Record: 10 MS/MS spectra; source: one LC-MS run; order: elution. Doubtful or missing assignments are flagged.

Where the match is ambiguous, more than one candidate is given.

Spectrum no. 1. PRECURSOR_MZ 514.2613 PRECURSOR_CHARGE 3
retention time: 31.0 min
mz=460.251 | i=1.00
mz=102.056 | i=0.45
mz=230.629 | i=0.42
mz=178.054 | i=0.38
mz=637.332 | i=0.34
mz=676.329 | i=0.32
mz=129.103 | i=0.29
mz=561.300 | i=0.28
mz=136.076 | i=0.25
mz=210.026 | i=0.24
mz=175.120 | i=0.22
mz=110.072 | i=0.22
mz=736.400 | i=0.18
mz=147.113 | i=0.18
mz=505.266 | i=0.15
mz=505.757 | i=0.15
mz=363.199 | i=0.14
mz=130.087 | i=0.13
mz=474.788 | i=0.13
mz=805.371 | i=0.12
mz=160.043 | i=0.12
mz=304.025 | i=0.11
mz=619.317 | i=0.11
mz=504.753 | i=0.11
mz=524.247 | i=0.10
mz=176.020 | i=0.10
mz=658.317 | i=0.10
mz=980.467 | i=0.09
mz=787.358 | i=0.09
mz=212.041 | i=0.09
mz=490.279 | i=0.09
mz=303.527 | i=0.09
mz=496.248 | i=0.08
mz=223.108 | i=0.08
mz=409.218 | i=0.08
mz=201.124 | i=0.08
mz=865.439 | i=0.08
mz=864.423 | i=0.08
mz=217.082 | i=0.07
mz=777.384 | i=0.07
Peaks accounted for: 175.120 y1, 637.332 b6, 865.439 b8, 980.467 b9, 619.317 b6-18
Ranked matches:
1. TGALFFDIDWAQR isolated at M+1 [0.40]
2. TDSLSKLASTM[Oxidation]NEK [0.10]
More than one sequence is compatible with the scan.
Precursor neutral mass: 1539.762 Da (M+1 peak)

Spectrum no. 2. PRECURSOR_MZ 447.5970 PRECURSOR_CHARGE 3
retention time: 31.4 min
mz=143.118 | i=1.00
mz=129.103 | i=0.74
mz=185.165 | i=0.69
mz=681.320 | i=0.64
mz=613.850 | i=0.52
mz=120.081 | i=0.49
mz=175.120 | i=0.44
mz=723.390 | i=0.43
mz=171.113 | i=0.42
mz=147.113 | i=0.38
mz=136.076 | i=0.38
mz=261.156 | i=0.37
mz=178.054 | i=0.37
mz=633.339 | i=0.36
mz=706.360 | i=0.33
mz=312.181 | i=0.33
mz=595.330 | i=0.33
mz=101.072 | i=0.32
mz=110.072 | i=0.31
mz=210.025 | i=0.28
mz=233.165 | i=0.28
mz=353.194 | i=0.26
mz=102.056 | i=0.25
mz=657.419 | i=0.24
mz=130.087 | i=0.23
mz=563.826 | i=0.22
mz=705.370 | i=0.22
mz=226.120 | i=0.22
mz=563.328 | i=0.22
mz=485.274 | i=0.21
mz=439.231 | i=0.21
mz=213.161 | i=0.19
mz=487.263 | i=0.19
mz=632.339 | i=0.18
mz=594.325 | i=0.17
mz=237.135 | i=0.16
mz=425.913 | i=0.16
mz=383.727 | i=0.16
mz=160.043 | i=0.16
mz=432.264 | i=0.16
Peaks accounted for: 147.113 y1, 261.156 y2, 563.328 y10^2, 613.850 y11^2, 129.103 y1-18, 130.087 y1-17, 485.274 y5-17, 101.072 immonium Q, 102.056 immonium E, 563.826 y10^2 iso1
Ranked matches:
1. LTERPQIVAANK isolated at M+1 [0.75]
Precursor neutral mass: 1339.769 Da (M+1 peak)

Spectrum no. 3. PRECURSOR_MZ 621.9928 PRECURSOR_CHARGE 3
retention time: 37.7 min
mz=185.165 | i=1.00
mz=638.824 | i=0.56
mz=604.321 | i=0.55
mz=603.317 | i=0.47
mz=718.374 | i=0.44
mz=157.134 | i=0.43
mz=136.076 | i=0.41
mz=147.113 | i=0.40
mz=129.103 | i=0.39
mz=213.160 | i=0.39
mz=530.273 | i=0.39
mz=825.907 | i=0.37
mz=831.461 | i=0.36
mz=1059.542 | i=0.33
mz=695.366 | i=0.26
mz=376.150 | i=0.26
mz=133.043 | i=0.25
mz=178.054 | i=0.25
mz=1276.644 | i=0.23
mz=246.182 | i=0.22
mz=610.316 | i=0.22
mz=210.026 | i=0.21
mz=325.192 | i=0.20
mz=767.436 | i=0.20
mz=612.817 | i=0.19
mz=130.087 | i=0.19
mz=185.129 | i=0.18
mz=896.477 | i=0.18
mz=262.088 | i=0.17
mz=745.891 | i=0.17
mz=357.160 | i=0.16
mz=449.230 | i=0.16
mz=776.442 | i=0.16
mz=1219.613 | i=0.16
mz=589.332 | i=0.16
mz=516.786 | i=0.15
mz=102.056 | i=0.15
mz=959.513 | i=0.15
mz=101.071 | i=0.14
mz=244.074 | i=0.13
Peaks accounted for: 147.113 y1, 1219.613 y11, 610.316 y11^2, 1276.644 y12, 638.824 y12^2, 695.366 y13^2, 745.891 y14^2, 825.907 y15^2, 213.160 b2, 129.103 y1-18, 130.087 y1-17, 185.165 a2, 102.056 immonium E, 133.043 immonium C(cam)
Ranked matches:
1. IVC[Carbamidomethyl]TIGPSSESLENTKK isolated at M+1 [0.90]
Precursor neutral mass: 1862.957 Da (M+1 peak)

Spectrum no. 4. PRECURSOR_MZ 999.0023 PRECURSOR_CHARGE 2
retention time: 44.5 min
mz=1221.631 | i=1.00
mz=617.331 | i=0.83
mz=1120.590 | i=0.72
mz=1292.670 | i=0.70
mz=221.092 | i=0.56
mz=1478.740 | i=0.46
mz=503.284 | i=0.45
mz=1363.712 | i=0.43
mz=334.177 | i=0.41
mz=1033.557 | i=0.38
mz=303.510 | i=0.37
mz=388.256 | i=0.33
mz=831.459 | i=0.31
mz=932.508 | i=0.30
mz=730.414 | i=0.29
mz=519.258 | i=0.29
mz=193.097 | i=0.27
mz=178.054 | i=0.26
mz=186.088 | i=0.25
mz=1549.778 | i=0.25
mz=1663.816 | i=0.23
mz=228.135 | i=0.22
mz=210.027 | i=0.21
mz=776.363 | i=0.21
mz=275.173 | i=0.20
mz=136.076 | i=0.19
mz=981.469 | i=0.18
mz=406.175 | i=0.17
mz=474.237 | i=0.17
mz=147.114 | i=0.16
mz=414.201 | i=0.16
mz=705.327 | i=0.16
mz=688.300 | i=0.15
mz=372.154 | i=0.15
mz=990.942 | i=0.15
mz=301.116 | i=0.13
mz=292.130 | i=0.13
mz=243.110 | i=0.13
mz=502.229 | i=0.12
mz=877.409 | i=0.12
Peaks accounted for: none made
Ranked matches: no peptide assigned
Precursor neutral mass: 1995.990 Da

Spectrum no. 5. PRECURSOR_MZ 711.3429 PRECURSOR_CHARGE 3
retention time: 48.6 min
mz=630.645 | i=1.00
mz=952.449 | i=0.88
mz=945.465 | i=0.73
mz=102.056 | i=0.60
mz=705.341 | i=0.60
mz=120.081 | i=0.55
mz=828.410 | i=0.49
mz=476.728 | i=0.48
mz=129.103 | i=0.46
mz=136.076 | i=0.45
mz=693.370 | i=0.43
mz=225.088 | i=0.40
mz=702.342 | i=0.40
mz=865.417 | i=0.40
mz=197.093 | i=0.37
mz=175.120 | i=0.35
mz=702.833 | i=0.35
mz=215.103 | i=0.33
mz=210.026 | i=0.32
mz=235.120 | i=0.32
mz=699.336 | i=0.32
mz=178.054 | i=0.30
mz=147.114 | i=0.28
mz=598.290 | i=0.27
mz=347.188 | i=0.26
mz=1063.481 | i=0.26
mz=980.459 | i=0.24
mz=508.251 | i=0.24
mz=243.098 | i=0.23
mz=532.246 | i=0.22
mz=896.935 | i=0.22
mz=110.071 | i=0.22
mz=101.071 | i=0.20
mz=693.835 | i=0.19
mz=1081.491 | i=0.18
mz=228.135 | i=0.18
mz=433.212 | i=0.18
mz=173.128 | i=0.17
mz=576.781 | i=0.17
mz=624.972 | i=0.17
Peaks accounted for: 175.120 y1, 508.251 y4, 693.370 y6, 347.188 y6^2, 865.417 y8, 433.212 y8^2, 952.449 y9, 476.728 y9^2, 576.781 y11^2, 828.410 y15^2, 896.935 y16^2, 598.290 y16^3, 945.465 y17^2, 630.645 y17^3, 243.098 b2, 1081.491 b9, 225.088 b2-18, 1063.481 b9-18, 532.246 b9-18^2, 215.103 a2, 705.341 p-18^3, 228.135 internal-NL, 235.120 internal-PH, 102.056 immonium E, 110.071 immonium H, 120.081 immonium F
Ranked matches:
1. [Acetyl]-EAPHFNLETVSGDGKEFGR [0.50]
Precursor neutral mass: 2131.007 Da

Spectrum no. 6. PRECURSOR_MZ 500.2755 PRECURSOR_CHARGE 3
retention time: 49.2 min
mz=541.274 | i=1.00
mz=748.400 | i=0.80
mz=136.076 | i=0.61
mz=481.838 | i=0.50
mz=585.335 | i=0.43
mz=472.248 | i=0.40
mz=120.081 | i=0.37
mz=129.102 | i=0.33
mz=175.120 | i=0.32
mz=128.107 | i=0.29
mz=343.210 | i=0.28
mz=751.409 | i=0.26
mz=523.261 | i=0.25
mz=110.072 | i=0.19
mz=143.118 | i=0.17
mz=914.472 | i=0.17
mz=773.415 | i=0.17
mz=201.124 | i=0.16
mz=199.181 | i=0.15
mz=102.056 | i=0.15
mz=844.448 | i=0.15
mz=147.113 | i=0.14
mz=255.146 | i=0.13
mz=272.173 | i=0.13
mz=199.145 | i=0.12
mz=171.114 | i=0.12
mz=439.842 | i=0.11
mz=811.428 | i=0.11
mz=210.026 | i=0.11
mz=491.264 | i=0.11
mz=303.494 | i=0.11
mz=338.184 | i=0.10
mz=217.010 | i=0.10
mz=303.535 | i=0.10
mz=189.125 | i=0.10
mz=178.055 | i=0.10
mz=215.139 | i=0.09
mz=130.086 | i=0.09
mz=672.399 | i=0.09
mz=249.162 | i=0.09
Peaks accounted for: 175.120 y1, 272.173 y2, 343.210 y3, 472.248 y4, 585.335 y5, 748.400 y6, 541.274 b4, 751.409 b6, 914.472 b7, 255.146 y2-17, 844.448 y7-17, 523.261 b4-18, 102.056 immonium E, 136.076 immonium Y
Ranked matches:
1. [Acetyl]-DRLNPLYLEAPR [0.70]
Precursor neutral mass: 1497.805 Da

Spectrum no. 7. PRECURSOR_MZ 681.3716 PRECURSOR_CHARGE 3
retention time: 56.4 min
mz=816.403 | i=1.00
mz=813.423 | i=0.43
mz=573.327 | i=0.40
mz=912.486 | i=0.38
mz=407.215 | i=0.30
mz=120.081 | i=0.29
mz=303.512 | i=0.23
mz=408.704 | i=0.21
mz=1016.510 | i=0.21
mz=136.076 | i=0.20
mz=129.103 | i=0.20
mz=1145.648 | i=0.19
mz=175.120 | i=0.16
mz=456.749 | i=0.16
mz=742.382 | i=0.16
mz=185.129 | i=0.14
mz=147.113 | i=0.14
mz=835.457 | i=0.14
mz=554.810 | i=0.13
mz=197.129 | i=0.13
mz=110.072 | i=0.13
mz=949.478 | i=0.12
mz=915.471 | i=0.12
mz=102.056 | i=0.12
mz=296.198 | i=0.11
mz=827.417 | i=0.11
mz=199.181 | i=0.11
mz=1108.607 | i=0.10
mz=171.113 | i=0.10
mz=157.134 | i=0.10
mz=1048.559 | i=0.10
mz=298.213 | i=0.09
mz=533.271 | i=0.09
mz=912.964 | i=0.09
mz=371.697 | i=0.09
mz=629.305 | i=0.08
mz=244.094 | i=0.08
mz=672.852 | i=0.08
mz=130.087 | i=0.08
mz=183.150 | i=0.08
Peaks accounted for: 175.120 y1, 533.271 y5, 816.403 y7, 408.704 y7^2, 915.471 y8, 1016.510 y9, 629.305 b6, 742.382 b7, 371.697 b7^2, 813.423 b8, 407.215 b8^2, 912.486 b9, 456.749 b9^2, 1108.607 b11-18, 554.810 b11-18^2, 157.134 internal-IA-28, 171.113 internal-AV, 185.129 internal-IA, 197.129 internal-VP, 102.056 immonium E
Ranked matches:
1. NRADATIAVITVPWAEASR isolated at M+1 [0.99]
Precursor neutral mass: 2041.093 Da (M+1 peak)

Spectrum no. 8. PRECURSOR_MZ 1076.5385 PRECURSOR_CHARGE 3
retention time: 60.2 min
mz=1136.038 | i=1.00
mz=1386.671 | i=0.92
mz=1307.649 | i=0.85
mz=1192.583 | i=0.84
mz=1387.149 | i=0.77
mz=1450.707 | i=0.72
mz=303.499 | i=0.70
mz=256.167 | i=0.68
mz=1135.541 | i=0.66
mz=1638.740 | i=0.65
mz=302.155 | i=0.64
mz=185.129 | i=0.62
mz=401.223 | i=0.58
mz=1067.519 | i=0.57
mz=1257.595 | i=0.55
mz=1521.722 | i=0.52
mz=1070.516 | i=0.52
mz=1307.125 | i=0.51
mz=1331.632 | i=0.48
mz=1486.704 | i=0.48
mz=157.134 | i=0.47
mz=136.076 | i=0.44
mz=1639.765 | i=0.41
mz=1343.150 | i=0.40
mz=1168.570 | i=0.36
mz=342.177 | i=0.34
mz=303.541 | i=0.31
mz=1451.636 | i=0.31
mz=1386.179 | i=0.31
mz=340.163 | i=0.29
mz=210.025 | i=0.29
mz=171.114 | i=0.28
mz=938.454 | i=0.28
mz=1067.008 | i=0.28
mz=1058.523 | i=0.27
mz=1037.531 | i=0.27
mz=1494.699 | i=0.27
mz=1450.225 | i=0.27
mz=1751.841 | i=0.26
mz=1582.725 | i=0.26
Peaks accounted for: 1136.038 y21^2, 1192.583 y22^2, 1307.649 y24^2, 1343.150 y25^2, 1386.671 y26^2, 1450.707 y28^2, 1521.722 y30^2, 185.129 b2, 256.167 b3, 157.134 a2, 1070.516 p-17^3, 171.114 internal-AV, 302.155 internal-AVM, 401.223 internal-VMLG, 136.076 immonium Y
Ranked matches:
1. AIAAGASAVMLGSLFAGTEESPGESEIYQ[Deamidated]GRR isolated at M+1 [0.70]
2. AIAAGASAVMLGSLFAGTEESPGESEIYQGRR isolated at M+2 [0.20]
Either deamidation, or the instrument picked a heavier isotope.
Precursor neutral mass: 3226.594 Da (M+1 peak)

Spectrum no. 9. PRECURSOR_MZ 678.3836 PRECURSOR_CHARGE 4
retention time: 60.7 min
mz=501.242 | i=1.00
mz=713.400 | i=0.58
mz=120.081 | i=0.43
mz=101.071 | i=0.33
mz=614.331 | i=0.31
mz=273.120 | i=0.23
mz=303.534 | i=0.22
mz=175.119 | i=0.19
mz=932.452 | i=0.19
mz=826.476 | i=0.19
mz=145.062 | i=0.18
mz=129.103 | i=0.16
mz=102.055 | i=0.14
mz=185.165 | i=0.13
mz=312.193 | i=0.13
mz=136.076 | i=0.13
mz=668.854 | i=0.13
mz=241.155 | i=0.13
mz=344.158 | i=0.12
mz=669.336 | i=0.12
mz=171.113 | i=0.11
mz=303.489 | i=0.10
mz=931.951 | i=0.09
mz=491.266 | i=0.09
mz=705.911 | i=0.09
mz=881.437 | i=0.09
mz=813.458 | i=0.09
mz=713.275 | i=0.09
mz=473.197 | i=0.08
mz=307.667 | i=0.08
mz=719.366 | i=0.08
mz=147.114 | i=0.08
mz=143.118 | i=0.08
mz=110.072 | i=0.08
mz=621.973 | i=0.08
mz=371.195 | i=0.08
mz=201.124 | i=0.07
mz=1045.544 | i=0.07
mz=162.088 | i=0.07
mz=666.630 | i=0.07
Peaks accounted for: 175.119 y1, 501.242 y4, 614.331 y5, 307.667 y5^2, 713.400 y6, 826.476 y7, 145.062 b2, 273.120 b3, 344.158 b4, 473.197 b5, 143.118 internal-LG-28, 171.113 internal-LG, 371.195 internal-AELG, 101.071 immonium Q, 102.055 immonium E
Ranked matches:
1. SGQAELGIEALKEKVDTLIVIPNDR isolated at M+2 [0.90]
Precursor neutral mass: 2709.505 Da (M+2 peak)

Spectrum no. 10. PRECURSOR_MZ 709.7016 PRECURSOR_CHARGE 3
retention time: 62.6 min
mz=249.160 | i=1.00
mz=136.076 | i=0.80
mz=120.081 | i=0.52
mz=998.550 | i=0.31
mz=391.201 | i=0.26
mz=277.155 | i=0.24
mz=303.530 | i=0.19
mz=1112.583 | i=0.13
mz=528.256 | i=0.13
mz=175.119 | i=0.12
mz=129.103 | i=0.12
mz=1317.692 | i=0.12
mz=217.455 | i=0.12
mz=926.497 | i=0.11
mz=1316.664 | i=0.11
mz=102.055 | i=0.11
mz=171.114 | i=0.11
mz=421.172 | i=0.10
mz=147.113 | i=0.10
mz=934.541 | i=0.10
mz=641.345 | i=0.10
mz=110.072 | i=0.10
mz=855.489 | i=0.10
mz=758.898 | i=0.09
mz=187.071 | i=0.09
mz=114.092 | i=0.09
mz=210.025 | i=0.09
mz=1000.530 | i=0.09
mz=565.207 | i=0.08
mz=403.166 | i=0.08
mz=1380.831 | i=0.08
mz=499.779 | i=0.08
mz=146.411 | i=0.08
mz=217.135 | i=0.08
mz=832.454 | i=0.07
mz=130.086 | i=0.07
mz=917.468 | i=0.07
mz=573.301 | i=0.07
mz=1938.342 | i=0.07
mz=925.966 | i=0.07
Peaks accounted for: 147.113 y1, 998.550 y8, 499.779 y8^2, 1112.583 y9, 1316.664 y11, 758.898 y13^2, 277.155 b2, 129.103 y1-18, 130.086 y1-17, 249.160 a2, 171.114 internal-IG, 187.071 internal-GE, 421.172 internal-GEFS, 102.055 immonium E, 110.072 immonium H, 120.081 immonium F, 136.076 immonium Y
Ranked matches:
1. YIGEFSLGFNPYILHPMK isolated at M+1 [0.90]
Precursor neutral mass: 2126.083 Da (M+1 peak)

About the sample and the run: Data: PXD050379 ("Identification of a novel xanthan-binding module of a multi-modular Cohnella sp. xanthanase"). Source organism: Cohnella sp. Cleavage enzyme: trypsin. Instrument and fragmentation method: Q Exactive HF, HCD.